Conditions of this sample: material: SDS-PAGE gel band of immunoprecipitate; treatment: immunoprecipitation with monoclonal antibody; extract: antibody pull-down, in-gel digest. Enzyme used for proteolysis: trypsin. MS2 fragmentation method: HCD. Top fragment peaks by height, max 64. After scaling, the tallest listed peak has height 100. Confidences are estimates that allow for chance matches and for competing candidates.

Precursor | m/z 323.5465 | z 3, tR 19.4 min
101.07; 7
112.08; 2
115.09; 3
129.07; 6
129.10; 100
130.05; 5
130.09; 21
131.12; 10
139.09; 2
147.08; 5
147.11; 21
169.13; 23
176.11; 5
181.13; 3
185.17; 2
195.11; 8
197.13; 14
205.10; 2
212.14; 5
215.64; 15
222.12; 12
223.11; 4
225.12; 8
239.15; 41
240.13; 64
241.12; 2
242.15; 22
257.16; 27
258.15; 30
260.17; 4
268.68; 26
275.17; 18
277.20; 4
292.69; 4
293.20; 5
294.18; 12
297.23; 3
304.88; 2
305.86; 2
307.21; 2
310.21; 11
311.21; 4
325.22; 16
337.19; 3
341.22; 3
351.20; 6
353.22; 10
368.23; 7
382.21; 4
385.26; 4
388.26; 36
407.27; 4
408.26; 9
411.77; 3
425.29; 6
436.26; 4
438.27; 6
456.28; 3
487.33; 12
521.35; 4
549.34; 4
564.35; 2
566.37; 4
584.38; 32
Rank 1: KQKPVLQK
Probability: 99%
Theoretical neutral mass: 967.6179 Da
Precursor mass error: -0.2 ppm
Cleavages seen: 6 of 7
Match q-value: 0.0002
Order taken from the database: K1-Q2
Assigned peaks:
ion	m/z
y1-H2O	129.10
b2-NH3	240.13
b2-H2O	239.15
y3	388.26
y5	584.38
y2-NH3	258.15
b2	257.16
internal-PV-CO	169.13
internal-LQ	242.15
y1	147.11
y1-NH3	130.09
y2	275.17
internal-KPV	325.22
internal-PV	197.13
y4	487.33
internal-PVL	310.21
b3-NH3	368.23
immonium Q	101.07
internal-PVLQ	438.27
b3	385.26
y5++	292.69
b7++	411.77
internal-VLQ	341.22
b5-NH3	564.35